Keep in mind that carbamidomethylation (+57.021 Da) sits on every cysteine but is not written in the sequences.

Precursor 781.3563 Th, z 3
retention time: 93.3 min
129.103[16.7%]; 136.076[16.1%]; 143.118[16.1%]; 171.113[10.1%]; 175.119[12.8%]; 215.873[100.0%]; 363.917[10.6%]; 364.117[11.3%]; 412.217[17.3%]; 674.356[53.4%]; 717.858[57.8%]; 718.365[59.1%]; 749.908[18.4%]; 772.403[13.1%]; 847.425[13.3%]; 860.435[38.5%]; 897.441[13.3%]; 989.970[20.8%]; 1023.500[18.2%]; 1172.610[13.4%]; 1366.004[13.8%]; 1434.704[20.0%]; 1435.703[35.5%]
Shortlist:
* DTM[Oxidation]GEMQVPADKYWAAQTQR, probability 90%
Modified residues: oxidation on M3 | Calculated monoisotopic mass: 2341.0467 Da | Backbone bonds with an ion: 6 of 19 | Measured neutral mass: 2341.047 Da | Order not shown by the fragments: D1-M3, G4-V8, P9-K12, A15-Q19
What each peak is:
136.08	imm Y
175.12	y1
364.12	b3
412.22	internal PADK
674.36	y6
717.86	y12++
718.37	y12++ isotope
860.44	y7
989.97	y17++
1023.50	y8
1434.70	y12

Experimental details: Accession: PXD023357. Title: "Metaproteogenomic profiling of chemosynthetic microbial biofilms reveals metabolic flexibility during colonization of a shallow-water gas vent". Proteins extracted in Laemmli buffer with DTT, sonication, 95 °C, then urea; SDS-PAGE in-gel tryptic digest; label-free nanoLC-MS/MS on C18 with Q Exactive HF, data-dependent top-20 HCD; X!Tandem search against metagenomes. Experimental condition: organism: microbial mat metagenome (Epsilon- and Gammaproteobacteria); material: filamentous microbial biofilm; setting: shallow-water marine gas vent, about 3 m depth; extract: total protein, Laemmli buffer and urea, in-gel trypsin digest; method: label-free nanoLC-MS/MS, C18, Q Exactive HF, data-dependent acquisition. Proteolysis was carried out with trypsin.